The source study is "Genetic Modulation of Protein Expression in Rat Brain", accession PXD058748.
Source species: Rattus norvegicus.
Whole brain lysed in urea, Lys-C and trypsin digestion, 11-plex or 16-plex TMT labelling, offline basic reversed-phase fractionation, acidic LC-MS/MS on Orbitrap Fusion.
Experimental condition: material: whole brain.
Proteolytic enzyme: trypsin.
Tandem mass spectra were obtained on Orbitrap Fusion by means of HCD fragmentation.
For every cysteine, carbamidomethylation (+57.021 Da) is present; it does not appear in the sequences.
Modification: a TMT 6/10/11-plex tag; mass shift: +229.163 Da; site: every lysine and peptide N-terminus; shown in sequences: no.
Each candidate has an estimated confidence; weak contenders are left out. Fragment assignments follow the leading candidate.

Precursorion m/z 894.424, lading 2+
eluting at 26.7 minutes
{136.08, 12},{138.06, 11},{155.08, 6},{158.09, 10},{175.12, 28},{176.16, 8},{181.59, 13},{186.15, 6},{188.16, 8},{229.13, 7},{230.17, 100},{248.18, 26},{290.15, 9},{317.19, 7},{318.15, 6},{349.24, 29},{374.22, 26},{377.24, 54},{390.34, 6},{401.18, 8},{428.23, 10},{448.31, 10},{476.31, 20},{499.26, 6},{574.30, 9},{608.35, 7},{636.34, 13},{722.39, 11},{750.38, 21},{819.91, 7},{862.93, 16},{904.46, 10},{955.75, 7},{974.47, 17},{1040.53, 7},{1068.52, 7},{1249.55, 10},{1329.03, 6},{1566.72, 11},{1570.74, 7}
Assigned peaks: 175.12 is y1 +R, 317.19 is y3 +AA, 374.22 is y4 +G, 574.30 is y6 +AE, 377.24 is b1 +F, 476.31 is b2 +V, 636.34 is b3 +C, 750.38 is b4 +N, 904.46 is b6 +PG, 158.09 is y1-NH3, 229.13 is y2-NH3, 974.47 is y10-CH4SO, 349.24 is a1, 448.31 is a2, 608.35 is a3, 722.39 is a4, 155.08 is PG internal, 318.15 is PGY internal, 136.08 is imm Y, 230.17 is tag ion
Sequence: FVCNPGYM(ox)AEGAAR
Match probability: 99%
Lower-ranked matches: -
Molecular formula: C74[13C]4H119N20[15N]O23S2; Neutral mass: 1786.833 Da; Order not shown by the fragments: P5-G6, Y7-M8, A9-E10